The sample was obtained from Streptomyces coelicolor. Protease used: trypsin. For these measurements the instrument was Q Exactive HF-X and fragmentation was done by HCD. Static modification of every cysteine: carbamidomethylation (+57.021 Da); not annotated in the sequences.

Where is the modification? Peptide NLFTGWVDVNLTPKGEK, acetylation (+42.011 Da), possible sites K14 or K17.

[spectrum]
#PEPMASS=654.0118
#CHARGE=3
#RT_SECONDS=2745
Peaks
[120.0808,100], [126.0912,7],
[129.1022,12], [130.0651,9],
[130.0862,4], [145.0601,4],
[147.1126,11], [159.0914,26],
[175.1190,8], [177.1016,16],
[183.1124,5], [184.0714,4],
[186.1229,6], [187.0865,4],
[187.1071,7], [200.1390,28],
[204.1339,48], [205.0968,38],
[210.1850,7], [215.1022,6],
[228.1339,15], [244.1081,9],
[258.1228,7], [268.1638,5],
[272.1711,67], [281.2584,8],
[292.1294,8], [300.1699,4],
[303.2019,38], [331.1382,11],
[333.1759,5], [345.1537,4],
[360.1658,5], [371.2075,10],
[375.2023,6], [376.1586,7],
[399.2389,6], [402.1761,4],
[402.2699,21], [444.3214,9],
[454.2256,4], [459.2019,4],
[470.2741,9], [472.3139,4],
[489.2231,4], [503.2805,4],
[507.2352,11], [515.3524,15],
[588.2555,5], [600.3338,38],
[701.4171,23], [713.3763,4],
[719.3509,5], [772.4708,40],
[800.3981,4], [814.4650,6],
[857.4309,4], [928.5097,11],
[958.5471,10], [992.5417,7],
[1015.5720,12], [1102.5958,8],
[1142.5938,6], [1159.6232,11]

With the modification at K14, the peptide reads NLFTGWVDVNLTPK[+42.0106]GEK. K14 fits y1 at 147.1126 and y3 at 333.1759; the alternative, K17, fails to.

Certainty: fairly confident, 95%
Interpreted peaks: {"147.11": "y1", "333.18": "y3", "503.28": "y4", "600.33": "y5", "814.47": "y7", "928.51": "y8", "1142.59": "y10", "228.13": "b2", "375.20": "b3", "719.35": "b6", "129.10": "y1-H2O", "130.09": "y1-NH3", "200.14": "a2", "345.15": "internal TGW", "454.23": "internal PK[+42.0106]GE", "120.08": "immonium F", "126.09": "immonium K(ac)-NH3", "159.09": "immonium W"}